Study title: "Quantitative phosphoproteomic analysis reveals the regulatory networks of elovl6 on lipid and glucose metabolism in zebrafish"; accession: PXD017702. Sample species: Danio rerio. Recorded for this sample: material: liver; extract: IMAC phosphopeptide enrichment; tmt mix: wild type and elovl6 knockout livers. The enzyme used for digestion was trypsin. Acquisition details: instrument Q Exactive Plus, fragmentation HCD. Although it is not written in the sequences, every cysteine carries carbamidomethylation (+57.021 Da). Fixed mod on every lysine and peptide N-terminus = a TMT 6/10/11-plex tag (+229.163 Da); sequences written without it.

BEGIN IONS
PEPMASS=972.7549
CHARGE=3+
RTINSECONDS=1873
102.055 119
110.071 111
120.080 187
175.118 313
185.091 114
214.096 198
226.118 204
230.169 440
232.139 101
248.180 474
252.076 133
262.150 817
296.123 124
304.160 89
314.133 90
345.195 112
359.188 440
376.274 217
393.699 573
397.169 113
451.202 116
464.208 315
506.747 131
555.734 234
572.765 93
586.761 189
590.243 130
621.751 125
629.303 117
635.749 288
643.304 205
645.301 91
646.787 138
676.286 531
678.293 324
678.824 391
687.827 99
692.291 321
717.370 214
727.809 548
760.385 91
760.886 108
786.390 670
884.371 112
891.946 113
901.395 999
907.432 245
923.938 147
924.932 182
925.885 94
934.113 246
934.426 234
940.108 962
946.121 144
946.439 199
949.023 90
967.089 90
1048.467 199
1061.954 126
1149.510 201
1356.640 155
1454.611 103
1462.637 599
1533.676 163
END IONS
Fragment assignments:
mz,ion
175.118,y1 +R
262.150,y2 +S
464.208,y4 +SD
676.286,y6 +PD
901.395,y8 +PQ
451.202,y8++
1048.467,y9 +F
1149.510,y10 +T
1462.637,y13 +PSE
1533.676,y14 +A
345.195,b1 +D
717.370,b4 +RTD
359.188,b4++
884.371,b5 +S(ph)
555.734,b7++ +PE
635.749,b8++ +C
692.291,b9++ +I
1454.611,b10 +A
727.809,b10++
786.390,b5-H3PO4
393.699,b5-H3PO4++
506.747,b7-H3PO4++
586.761,b8-H3PO4++
643.304,b9-H3PO4++
1356.640,b10-H3PO4
678.824,b10-H3PO4++
925.885,b14-H2O++
185.091,internal PS
226.118,internal PQ
296.123,internal PSE-H2O
314.133,internal PSE
102.055,imm E
120.080,imm F
230.169,cleaved tag
Best match: DRTDS(ph)PECIAPSETFPQPDSDSR 99%
Elemental formula: C114[13C]4H184N32[15N]O49PS
Explained intensity: 65%
Protein match: Opioid growth factor receptor (ogfr, E7EYZ3)
Measured neutral mass: 2915.243 Da